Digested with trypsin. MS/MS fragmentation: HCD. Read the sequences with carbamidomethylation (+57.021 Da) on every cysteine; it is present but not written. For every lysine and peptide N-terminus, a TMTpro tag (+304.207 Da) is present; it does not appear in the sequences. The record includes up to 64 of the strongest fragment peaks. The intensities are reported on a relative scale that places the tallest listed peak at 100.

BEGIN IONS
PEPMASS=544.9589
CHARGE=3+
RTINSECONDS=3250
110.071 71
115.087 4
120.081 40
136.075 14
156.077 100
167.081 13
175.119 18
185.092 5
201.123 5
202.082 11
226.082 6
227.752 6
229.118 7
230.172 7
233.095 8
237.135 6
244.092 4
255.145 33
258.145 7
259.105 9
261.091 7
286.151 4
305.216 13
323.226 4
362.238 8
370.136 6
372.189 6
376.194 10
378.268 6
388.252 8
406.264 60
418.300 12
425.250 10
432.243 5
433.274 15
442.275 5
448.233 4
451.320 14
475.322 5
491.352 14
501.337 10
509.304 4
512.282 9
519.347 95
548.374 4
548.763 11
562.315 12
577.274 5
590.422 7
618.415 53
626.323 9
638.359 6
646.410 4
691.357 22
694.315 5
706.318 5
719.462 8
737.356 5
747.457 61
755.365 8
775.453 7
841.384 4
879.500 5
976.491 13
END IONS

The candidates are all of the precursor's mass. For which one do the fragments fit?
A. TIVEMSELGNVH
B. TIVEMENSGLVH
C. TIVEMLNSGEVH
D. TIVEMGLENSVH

Best fit: B

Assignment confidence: 0.99
Matched peaks:
H immonium 110.071
y(1) 156.077
internal VE-CO 201.123
internal NS 202.082
internal EN-H2O 226.082
internal VE 229.118
internal EM-CO 233.095
y(2)-H2O 237.135
internal EN 244.092
y(2) 255.145
internal SGL 258.145
internal NSG 259.105
internal EM 261.091
intact tag 305.216
internal NSGL 372.189
a(1) 378.268
b(1) 406.264
y(4) 425.250
a(2) 491.352
b(2)-H2O 501.337
y(5) 512.282
b(2) 519.347
y(10)-H2O²⁺ 548.763
a(3) 590.422
b(3) 618.415
y(6) 626.323
a(4) 719.462
y(7)-H2O 737.356
b(4) 747.457
y(7) 755.365